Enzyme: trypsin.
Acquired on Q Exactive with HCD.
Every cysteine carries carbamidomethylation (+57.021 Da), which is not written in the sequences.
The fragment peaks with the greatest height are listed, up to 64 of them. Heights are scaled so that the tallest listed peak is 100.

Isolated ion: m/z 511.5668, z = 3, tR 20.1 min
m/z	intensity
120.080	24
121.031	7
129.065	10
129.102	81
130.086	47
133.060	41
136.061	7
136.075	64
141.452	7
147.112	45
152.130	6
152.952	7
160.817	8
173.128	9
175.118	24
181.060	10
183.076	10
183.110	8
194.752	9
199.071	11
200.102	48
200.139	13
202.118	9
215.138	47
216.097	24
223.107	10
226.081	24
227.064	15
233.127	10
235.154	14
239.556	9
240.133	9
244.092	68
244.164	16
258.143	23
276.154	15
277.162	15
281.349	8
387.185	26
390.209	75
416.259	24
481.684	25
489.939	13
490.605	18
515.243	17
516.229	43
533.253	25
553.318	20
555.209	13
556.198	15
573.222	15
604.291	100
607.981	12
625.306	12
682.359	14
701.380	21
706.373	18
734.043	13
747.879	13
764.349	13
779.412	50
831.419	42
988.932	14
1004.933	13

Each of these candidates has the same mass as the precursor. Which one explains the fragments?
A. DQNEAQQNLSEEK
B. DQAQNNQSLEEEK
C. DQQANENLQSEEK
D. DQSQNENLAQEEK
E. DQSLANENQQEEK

D - DQSQNENLAQEEK. Matches among the b and y ions: 3 for A, 3 for B, 3 for C, 7 for D and 5 for E.

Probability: 99%
Annotated peaks:
- 129.102: y1-H2O+
- 130.086: y1-NH3+
- 147.112: y1+
- 216.097: a2+
- 226.081: b2-H2O+
- 227.064: b2-NH3+
- 244.092: b2+
- 258.143: y2-H2O+
- 276.154: y2+
- 387.185: y3-H2O+
- 515.243: y4-H2O+
- 516.229: y4-NH3+
- 533.253: y4+
- 555.209: b5-H2O+
- 556.198: b5-NH3+
- 573.222: b5+
- 604.291: y5+
- 831.419: y7+